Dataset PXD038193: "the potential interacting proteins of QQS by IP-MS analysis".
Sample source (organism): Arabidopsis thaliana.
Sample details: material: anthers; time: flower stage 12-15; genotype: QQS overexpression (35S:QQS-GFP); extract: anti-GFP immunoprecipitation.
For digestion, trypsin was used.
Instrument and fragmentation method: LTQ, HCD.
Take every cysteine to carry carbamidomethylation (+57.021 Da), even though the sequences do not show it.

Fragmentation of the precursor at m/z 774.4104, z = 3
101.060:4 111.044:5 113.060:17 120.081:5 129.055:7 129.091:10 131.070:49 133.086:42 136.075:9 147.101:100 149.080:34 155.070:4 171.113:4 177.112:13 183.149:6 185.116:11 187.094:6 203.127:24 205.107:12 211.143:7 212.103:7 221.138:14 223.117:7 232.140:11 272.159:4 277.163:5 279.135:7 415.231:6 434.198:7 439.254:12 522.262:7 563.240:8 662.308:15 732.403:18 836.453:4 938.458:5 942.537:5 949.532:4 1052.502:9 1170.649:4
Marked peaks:
232.140  y2
434.198  y4
563.240  y5
662.308  y6
938.458  y8
1052.502  y9
212.103  b2
522.262  b5
732.403  b7
942.537  b9
1170.649  b11
439.254  int PLID
136.075  imm Y
Possible identities:
  NPNPVPIPLIDVNYLVESDGR	very strong, 99%
Calculated monoisotopic mass: 2320.2063 Da
Precursor mass error: +1.3 ppm
Matched intensity: 22%
Backbone bonds with an ion: 11 of 20
Precursor neutral mass: 2320.209 Da
Residues whose order the peaks leave open: N1-P2, N3-V5, P6-I7, P8-L9, I10-D11, Y14-L15, S18-D19, G20-R21